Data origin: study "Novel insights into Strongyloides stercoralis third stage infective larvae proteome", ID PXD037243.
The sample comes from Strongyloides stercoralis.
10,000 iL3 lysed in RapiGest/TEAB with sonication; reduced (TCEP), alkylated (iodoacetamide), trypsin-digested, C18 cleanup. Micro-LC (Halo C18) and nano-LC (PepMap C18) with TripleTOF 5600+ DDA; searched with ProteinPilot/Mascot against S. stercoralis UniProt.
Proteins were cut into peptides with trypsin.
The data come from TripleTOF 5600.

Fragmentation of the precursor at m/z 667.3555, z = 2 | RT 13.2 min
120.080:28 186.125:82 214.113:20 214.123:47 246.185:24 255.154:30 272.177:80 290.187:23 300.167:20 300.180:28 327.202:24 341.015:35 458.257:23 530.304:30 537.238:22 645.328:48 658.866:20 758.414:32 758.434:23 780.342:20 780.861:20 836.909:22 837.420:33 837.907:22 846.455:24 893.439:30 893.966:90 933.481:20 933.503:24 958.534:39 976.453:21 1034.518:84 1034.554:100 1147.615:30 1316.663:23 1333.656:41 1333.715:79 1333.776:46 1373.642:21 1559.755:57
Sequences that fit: {"WLTSDQLETIK": "90%"}
Modified residues: none
Monoisotopic mass: 1332.6925 Da
Precursor error: +2.9 ppm
Share of listed intensity explained: 12%
Source protein: Polyprotein allergen nematode domain-containing protein (A0A913HU74)
Residues: 903-913
Taxon: Strongyloides stercoralis
Observed mass: 1332.696 Da
Ion assignments:
m/z 272.177: a2
m/z 300.167: b2
m/z 846.455: y7
m/z 933.481: y8
m/z 1147.615: y10